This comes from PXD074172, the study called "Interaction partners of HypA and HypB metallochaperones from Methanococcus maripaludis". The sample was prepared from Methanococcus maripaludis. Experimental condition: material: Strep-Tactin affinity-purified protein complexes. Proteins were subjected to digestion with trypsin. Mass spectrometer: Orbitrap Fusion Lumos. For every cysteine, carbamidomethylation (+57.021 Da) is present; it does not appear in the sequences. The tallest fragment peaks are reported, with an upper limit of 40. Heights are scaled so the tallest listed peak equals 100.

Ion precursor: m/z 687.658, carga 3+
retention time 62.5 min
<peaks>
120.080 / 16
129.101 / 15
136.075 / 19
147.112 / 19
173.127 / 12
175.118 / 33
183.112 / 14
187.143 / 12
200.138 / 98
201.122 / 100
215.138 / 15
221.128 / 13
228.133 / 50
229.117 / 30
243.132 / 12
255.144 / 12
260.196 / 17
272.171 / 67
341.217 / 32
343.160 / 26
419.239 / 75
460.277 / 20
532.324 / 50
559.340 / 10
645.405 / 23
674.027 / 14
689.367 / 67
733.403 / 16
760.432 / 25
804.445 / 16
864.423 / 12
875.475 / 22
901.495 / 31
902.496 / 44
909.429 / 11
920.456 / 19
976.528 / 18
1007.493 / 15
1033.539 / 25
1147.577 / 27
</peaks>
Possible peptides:
  NLITDGPNDNSCDIIFPR (firm, 99%)
PTMs: only the fixed ones
Elemental formula: C87H137N25O31S
Calculated monoisotopic mass: 2059.9633 Da
Cleavages seen: 10 of 17
Organism: Methanococcus maripaludis
Neutral mass: 2059.952 Da
Order taken from the database: N1-L2, T4-N10
Peak labels:
- y1, 175.118
- y2, 272.171
- y3, 419.239
- y4, 532.324
- y5, 645.405
- y6, 760.432
- y7, 920.456
- y8, 1007.493
- b2, 228.133
- b3, 341.217
- y2-NH3, 255.144
- a2, 200.138
- int IT-CO, 187.143
- int DI-CO, 201.122
- int IT, 215.138
- int DI, 229.117
- F immonium, 120.080